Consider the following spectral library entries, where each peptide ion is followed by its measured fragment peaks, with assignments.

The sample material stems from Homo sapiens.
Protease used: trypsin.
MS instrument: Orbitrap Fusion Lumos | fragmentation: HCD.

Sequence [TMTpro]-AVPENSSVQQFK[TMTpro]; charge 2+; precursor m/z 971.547
175.119,4.6
178.244,8.0
230.170,15.7
232.176,3.6
233.180,3.8
305.214,12.9 [intact tag]
348.256,7.7 [a1]
376.251,56.2 [b1]
447.324,13.9 [a2]
451.319,22.0 [y1]
463.298,4.9
468.278,3.6
474.317,4.1
475.319,64.3 [b2]
491.292,8.6
581.360,3.8 [y2-NH3]
598.387,17.9 [y2]
651.417,4.0
668.372,3.3
685.398,72.3
701.414,6.8 [b4]
709.420,3.2 [y3-NH3]
726.445,15.4 [y3]
742.336,3.2
779.382,3.6
815.457,4.2 [b5]
837.478,4.9 [y4-NH3]
854.503,16.1 [y4]
870.393,3.7
896.942,7.3
902.489,3.7 [b6]
939.467,100.0
953.570,5.3 [y5]
962.464,3.5
962.536,4.5 [precursor-H2O++]
963.030,7.5 [precursor-NH3++]
989.522,6.2 [b7]
1040.605,5.7 [y6]
1088.586,10.8 [b8]
1127.634,9.1 [y7]
1192.534,12.1
1193.537,21.8
1216.645,6.6 [b9]
1241.679,7.9 [y8]
1256.529,4.9
1257.534,7.3
1313.662,3.2
1344.702,6.8 [b10]
1387.643,5.5
1450.748,6.0 [y10-NH3]
1467.771,44.9 [y10]
1491.762,4.8 [b11]
1566.844,4.9 [y11]
1637.879,3.5
1712.917,5.4
1716.786,8.8
1719.796,3.5
1720.802,5.5
1721.804,10.8
1764.926,3.3
1780.945,4.3
1781.941,8.4
1784.950,9.4
1786.963,14.0
Assignment confidence: 0.99

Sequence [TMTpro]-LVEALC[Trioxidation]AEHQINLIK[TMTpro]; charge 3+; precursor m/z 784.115
110.071,14.5 [imm H]
230.170,8.8
249.098,5.8 [EH-H2O internal]
266.124,12.1 [HQ internal]
267.108,12.5 [EH internal]
305.214,10.2 [intact tag]
338.145,11.4 [AEH internal]
355.172,5.9
377.156,6.1 [EHQ-H2O internal]
388.287,5.3
390.303,10.8 [a1]
395.167,14.9 [EHQ internal]
418.298,50.0 [b1]
450.317,3.3
451.319,92.4 [y1]
466.204,15.2 [AEHQ internal]
489.140,6.2 [C[Trioxidation]AEH internal]
506.166,6.6
508.251,3.7 [EHQI internal]
517.366,54.0 [b2]
564.403,66.8 [y2]
567.851,5.2
576.856,3.9 [y7-NH3++]
579.288,7.6
585.369,17.2 [y7++]
606.335,3.6
617.197,7.1
618.414,3.8 [a3]
622.294,3.8
640.885,3.5 [y8-H2O++]
641.380,6.8 [y8-NH3++]
646.409,46.8 [b3]
649.891,10.4 [y8++]
659.836,7.3 [b9++]
667.894,3.5
668.348,13.5
676.896,8.6 [y9-NH3++]
677.487,29.2 [y3]
682.878,3.6
685.409,19.1 [y9++]
689.451,4.7 [a4]
693.331,6.1
702.287,4.7
717.446,58.6 [b4]
723.864,9.0 [b10++]
730.282,4.5
735.377,4.3
756.790,5.3
766.408,5.1
774.504,5.5 [y4-NH3]
791.530,76.5 [y4]
802.535,6.6 [a5]
806.414,6.7
830.530,100.0 [b5]
873.571,38.6
887.588,3.6 [y5-NH3]
893.969,3.6 [b13++]
899.551,37.5
904.614,36.6 [y5]
970.588,30.2
1015.645,7.2 [y6-NH3]
1032.672,15.0 [y6]
1058.492,3.7
1059.495,6.9
Assignment confidence: 0.90

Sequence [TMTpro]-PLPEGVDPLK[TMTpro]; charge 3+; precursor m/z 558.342
120.081,3.5
136.075,6.1
149.367,4.8
149.375,6.0
149.378,6.2
149.385,4.0
157.097,4.9 [GV internal]
183.149,13.3 [LP-CO internal]
185.092,6.6 [DP-CO internal]
199.107,11.6 [PE-CO internal]
211.144,6.5 [LP internal]
213.086,7.2 [DP internal]
227.102,31.2 [PE internal]
230.169,4.9
272.124,4.0 [GVD internal]
284.124,13.7 [PEG internal]
305.214,11.2 [intact tag]
306.705,5.7
311.171,3.8
318.206,4.3
326.170,3.4 [DPL internal]
327.130,5.1
328.150,4.3
331.232,43.2 [y3++]
355.197,3.3
356.145,54.3
366.140,4.4
366.732,15.5
371.226,8.3
374.155,9.2
388.288,4.6
388.745,6.1 [y4++]
399.737,5.3
409.692,3.6
418.298,4.2
439.182,4.9
451.319,83.3 [y1]
452.266,6.5
461.303,8.1
477.140,10.1
480.208,3.5
487.356,12.5 [a2]
496.204,3.4
498.219,21.8 [PEGVD internal]
514.348,5.4
515.351,100.0 [b2]
522.219,6.4
538.351,5.5
539.314,3.7
540.230,4.3
541.268,4.8
564.403,39.8 [y2]
566.346,3.5
635.404,14.5
661.456,78.8 [y3]
680.394,5.0
692.388,3.3
741.445,15.9 [b4]
776.482,17.3 [y4]
798.467,47.9 [b5]
806.420,6.1
869.539,5.2 [a6]
897.535,12.6 [b6]
1012.561,31.6 [b7]
Assignment confidence: 0.99